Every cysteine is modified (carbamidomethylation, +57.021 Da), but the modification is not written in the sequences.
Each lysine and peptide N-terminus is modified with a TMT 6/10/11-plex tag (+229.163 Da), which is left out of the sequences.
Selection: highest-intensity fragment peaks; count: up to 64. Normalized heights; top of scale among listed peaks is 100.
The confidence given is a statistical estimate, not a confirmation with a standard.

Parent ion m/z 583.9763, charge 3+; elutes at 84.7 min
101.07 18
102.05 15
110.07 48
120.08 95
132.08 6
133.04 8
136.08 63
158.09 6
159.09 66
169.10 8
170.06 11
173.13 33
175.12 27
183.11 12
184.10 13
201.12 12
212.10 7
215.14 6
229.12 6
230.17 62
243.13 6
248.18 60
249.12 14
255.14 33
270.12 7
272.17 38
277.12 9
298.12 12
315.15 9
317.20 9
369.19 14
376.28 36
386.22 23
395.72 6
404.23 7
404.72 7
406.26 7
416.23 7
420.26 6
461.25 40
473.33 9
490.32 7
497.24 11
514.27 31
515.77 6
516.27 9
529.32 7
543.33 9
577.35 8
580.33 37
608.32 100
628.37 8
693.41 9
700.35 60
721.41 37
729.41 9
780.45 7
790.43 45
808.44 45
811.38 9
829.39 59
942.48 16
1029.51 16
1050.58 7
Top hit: SSGFLSIEWQNPR
Probability: 0.99
PTMs: only the fixed ones | Mass error: +1.3 ppm | Share of listed intensity explained: 71% | Neutral mass: 1748.907 Da
Assigned peaks: 101.07 = imm. Q, 102.05 = imm. E, 120.08 = imm. F, 158.09 = y1-NH3, 159.09 = imm. W, 173.13 = int LS-CO, 175.12 = y1, 183.11 = int LS-H2O, 201.12 = int LS, 212.10 = int NP, 215.14 = int IE-CO, 230.17 = whole tag, 243.13 = int IE, 255.14 = y2-NH3, 272.17 = y2, 315.15 = int WQ, 317.20 = b1, 369.19 = y3-NH3, 386.22 = y3, 404.23 = b2, 461.25 = b3, 497.24 = y4-NH3, 514.27 = y4, 580.33 = a4, 608.32 = b4, 693.41 = a5, 700.35 = y5, 721.41 = b5, 790.43 = b6-H2O, 808.44 = b6, 811.38 = y6-H2O, 829.39 = y6, 942.48 = y7, 1029.51 = y8, 1050.58 = b8

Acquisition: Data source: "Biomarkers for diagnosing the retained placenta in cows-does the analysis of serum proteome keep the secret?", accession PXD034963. The biological source of the sample is Bos taurus. Serum proteins (35 µg) reduced with DTT, alkylated with iodoacetamide, acetone-precipitated, trypsin-digested, TMT sixplex labelled with pooled internal standard; nanoLC on C18 50 cm column, 120 min gradient, Q Exactive DDA. Sample details: material: serum; time: 12-24 h after calving; mixed groups: retained placenta and physiologic puerperium samples plus pooled internal standard. Proteins were subjected to digestion with trypsin. Spectrometer: Q Exactive.